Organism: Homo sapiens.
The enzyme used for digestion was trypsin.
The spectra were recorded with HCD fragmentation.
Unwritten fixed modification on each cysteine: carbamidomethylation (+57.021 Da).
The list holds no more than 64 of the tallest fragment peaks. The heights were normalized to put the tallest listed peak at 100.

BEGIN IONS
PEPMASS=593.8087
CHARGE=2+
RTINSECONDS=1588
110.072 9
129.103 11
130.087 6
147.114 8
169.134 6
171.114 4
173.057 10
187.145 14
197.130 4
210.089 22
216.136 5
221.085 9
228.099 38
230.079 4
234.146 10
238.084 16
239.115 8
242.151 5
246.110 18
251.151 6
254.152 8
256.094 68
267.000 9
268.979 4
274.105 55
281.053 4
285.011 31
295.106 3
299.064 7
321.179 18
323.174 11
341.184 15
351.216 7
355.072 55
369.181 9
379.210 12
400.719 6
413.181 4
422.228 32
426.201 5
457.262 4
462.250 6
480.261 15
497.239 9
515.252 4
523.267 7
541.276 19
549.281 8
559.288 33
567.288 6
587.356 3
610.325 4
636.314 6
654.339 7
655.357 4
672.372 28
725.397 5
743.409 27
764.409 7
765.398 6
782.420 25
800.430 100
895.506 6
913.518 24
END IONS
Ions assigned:
mz,ion
147.114,y1
234.146,y2
321.179,y3
422.228,y4
559.288,y5
672.372,y6
743.409,y7
800.430,y8
400.719,y8++
913.518,y9
457.262,y9++
173.057,b2
274.105,b3
515.252,b6
765.398,b8
129.103,y1-H2O
130.087,y1-NH3
216.136,y2-H2O
541.276,y5-H2O
725.397,y7-H2O
782.420,y8-H2O
895.506,y9-H2O
256.094,b3-H2O
369.181,b4-H2O
426.201,b5-H2O
497.239,b6-H2O
610.325,b7-H2O
246.110,a3
171.114,int LG
239.115,int HT
242.151,int LGA
251.151,int LH
379.210,int GALH
413.181,int HTSS
110.072,Imm-H
Assignment: DGTLGALHTSSK
Posterior probability: 0.99
Formula: C49H83N15O19
Calculated mass: 1185.5990 Da
Precursor error: +3.3 ppm
Cleavages seen: 10 of 11
Source protein: Spindle assembly abnormal protein 6 homolog (SASS6, Q6UVJ0)
Location: 627-638
Protein's organism: Homo sapiens
Neutral mass: 1185.603 Da
Stretches of unproven order: D1-G2